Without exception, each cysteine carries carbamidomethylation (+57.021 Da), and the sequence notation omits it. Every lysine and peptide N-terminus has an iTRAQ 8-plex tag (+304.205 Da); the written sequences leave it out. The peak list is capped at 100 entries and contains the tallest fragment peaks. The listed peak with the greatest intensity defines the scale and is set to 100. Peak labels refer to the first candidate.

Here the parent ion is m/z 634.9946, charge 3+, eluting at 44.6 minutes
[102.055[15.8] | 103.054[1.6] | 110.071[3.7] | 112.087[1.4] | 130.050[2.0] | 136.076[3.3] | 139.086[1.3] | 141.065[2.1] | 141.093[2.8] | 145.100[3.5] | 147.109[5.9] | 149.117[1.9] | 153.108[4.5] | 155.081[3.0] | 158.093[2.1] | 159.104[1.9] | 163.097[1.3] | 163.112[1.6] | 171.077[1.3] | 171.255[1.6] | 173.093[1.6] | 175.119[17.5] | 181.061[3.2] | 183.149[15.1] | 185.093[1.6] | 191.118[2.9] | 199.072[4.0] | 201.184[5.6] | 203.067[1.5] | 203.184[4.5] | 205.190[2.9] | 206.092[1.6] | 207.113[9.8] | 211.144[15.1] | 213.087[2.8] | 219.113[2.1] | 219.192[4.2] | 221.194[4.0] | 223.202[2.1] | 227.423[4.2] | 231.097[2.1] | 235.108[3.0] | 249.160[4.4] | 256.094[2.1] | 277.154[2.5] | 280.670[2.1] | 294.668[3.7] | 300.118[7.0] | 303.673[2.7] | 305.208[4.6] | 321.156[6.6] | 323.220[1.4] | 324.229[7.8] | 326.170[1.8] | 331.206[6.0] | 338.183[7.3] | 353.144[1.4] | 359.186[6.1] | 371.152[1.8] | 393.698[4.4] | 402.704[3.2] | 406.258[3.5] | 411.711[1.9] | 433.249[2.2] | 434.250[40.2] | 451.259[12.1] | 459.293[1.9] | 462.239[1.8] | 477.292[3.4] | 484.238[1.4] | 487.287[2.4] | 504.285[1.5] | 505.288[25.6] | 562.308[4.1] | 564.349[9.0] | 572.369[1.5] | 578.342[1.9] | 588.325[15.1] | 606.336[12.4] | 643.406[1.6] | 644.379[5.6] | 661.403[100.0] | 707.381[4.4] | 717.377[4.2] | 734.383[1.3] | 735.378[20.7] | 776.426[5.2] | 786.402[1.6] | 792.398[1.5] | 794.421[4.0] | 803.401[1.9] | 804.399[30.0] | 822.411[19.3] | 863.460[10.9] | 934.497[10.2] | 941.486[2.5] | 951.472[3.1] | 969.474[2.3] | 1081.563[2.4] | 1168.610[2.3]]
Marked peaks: 102.055: E immonium | 112.087: R-NH3 immonium | 136.076: Y immonium | 155.081: int(AT-H2O) | 158.093: y1-NH3 | 173.093: int(AT) | 175.119: y1 | 183.149: int(PI-CO) | 185.093: int(DP-CO) | 191.118: int(FA-CO) | 203.067: int(SD) | 207.113: int(SF-CO) | 211.144: int(PI) | 213.087: int(DP) | 219.113: int(FA) | 231.097: int(TE) | 235.108: int(SF) | 249.160: int(LY-CO) | 277.154: int(LY) | 300.118: int(SDP) | 321.156: y2-NH3 | 324.229: int(PIL) | 326.170: int(DPI) | 331.206: y5(2+) | 338.183: y2 | 371.152: int(ASDP) | 406.258: a1 | 434.250: b1 | 451.259: y3 | 477.292: a2 | 487.287: b2-H2O | 505.288: b2 | 564.349: y4 | 578.342: a3 | 588.325: b3-H2O | 606.336: b3 | 644.379: y5-NH3 | 661.403: y5 | 707.381: a4 | 717.377: b4-H2O | 735.378: b4 | 776.426: y6 | 794.421: a5 | 804.399: b5-H2O | 822.411: b5 | 863.460: y7 | 934.497: y8 | 941.486: a6 | 951.472: b6-H2O | 969.474: b6 | 1081.563: y9 | 1168.610: y10
Suggested sequence: EATESFASDPILYR (near certain)
Precursor mass error: -3.0 ppm; Explained intensity: 79%; Bond coverage: 13 of 13; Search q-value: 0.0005; Taxon: Capra hircus; Measured neutral mass: 1901.962 Da; Order not shown by the fragments: none

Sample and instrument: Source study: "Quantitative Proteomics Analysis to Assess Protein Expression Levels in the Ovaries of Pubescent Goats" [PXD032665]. The origin of the sample is Capra hircus. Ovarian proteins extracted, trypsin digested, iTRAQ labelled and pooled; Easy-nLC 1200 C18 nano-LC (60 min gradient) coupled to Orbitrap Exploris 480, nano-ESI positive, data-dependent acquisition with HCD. Sample details: strain: Anhui white goat; material: ovary; itraq mix: prepubertal and pubertal ovaries. Enzyme used for proteolysis: trypsin.